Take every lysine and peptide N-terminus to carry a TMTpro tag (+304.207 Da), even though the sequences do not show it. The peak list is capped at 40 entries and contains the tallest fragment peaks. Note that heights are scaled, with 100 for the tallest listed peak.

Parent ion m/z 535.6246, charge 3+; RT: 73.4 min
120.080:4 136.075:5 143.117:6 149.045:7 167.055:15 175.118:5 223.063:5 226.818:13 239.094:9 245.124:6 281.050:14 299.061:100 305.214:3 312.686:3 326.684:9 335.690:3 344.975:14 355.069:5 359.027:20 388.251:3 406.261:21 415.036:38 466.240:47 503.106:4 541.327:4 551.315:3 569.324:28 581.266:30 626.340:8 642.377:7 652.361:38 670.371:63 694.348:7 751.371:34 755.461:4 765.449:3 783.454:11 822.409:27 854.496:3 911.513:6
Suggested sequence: TYTIAGLDGFSR
Match probability: 99%
Not ruled out: none in contention
PTMs: only the fixed ones
Chemical formula: C66[13C]7H114N16[15N]2O22
Cleavages seen: 9 of 11
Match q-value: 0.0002
Observed mass: 1603.852 Da
Matched peaks: [(120.080, "immonium F"), (136.075, "immonium Y"), (175.118, "y1+"), (245.124, "y2-NH3+"), (305.214, "tag ion"), (406.261, "b1+"), (466.240, "y4+"), (541.327, "a2+"), (551.315, "b2-H2O+"), (569.324, "b2+"), (581.266, "y5+"), (642.377, "a3+"), (652.361, "b3-H2O+"), (670.371, "b3+"), (694.348, "y6+"), (751.371, "y7+"), (755.461, "a4+"), (765.449, "b4-H2O+"), (783.454, "b4+"), (822.409, "y8+"), (854.496, "b5+"), (911.513, "b6+")]

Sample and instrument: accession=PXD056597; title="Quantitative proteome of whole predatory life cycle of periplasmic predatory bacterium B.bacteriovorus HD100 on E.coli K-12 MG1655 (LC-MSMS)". The sample derives from Bdellovibrio bacteriovorus HD100. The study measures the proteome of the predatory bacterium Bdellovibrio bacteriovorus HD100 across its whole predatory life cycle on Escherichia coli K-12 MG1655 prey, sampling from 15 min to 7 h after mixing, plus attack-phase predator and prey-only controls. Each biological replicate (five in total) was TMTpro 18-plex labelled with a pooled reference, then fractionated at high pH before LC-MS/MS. Conditions of this sample: strain: HD100 and K-12 MG1655; material: cell pellet; genotype: wild type; medium: Ca/HEPES buffer. Digested with trypsin. Data were collected on Orbitrap Fusion Lumos.